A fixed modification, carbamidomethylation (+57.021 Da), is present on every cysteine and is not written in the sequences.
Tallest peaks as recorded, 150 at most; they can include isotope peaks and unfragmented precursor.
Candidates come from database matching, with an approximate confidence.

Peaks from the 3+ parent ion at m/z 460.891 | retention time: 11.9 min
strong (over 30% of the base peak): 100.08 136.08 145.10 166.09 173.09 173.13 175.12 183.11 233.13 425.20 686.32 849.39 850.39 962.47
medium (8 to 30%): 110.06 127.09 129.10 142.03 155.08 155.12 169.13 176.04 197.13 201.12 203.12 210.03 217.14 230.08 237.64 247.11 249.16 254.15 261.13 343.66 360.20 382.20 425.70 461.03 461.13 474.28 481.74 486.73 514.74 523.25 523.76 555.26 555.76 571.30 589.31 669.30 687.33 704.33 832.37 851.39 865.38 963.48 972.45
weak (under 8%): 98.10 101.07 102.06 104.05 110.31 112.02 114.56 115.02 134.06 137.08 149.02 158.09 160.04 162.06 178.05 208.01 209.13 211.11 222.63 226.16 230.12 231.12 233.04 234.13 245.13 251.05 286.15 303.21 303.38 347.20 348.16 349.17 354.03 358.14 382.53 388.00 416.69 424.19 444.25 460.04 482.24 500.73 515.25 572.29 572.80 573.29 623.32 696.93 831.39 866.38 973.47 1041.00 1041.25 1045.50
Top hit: unassigned

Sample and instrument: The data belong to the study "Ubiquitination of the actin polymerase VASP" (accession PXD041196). Organism(s): Homo sapiens. The study maps ubiquitination sites on the actin polymerase VASP. Myc-tagged human VASP was expressed in HEK293 cells treated with the proteasome inhibitor MG-132, immunoprecipitated, gel-purified and digested with ArgC or trypsin to identify ubiquitinated lysines. Experimental condition: strain: HEK293; material: immunoprecipitated Myc-VASP gel band; genotype: overexpression of Myc-tagged human VASP; treatment: MG-132; dose: 10 µM; time: 1 h; extract: Myc immunoprecipitation. The proteins were cleaved with trypsin. Fragmentation: HCD; instrument: Q Exactive HF.